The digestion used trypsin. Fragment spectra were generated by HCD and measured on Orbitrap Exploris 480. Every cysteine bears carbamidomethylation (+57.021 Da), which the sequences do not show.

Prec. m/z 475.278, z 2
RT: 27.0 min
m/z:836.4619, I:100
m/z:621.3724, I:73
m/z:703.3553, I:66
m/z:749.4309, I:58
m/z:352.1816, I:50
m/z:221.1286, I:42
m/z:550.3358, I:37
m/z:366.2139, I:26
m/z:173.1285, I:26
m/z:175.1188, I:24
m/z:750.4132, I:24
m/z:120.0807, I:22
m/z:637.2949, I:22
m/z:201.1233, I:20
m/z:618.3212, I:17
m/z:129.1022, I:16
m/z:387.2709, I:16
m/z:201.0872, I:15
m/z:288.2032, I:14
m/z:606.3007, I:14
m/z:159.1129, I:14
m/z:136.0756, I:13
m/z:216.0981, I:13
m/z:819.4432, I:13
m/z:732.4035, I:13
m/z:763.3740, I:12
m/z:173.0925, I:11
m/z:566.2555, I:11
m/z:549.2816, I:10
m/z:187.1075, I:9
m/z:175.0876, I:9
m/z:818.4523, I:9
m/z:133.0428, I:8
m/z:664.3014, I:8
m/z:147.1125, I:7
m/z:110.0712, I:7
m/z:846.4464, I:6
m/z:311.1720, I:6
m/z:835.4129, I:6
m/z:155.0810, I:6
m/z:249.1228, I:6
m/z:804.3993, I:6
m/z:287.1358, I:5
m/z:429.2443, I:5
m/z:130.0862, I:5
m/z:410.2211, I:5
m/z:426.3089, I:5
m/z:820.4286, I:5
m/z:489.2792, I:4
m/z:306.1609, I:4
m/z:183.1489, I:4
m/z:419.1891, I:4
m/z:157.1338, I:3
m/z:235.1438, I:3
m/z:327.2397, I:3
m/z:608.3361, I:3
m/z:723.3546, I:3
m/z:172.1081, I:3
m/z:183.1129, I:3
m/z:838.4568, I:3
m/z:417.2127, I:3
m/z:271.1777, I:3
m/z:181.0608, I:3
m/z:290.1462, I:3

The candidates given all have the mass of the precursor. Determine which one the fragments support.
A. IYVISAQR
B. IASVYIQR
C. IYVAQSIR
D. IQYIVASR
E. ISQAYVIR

(E)

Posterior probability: 99%
Fragment annotation: 136.0756: imm Y; 173.1285: a2; 175.1188: y1; 183.1129: b2-H2O; 201.1233: b2; 216.0981: SQ internal; 271.1777: y2-NH3; 287.1358: SQA internal; 288.2032: y2; 311.1720: b3-H2O; 387.2709: y3; 410.2211: y7-NH3++; 550.3358: y4; 621.3724: y5; 732.4035: y6-NH3; 749.4309: y6; 818.4523: y7-H2O; 819.4432: y7-NH3; 836.4619: y7